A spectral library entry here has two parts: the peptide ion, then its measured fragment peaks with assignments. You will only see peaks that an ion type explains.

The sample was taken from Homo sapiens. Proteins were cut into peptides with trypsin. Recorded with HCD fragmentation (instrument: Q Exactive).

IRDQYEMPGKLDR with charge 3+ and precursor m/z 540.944
102.055(17) = imm(E)
104.053(27) = imm(M)
136.076(20) = imm(Y)
175.119(26) = y1
343.203(56) = y6 2+
403.229(9) = y3
513.277(19) = b4
588.345(33) = y5
676.340(26) = b5
685.398(100) = y6
777.387(14) = a6
805.382(86) = b6
816.438(10) = y7
908.427(13) = a7
936.423(27) = b7
Probability correct: 99%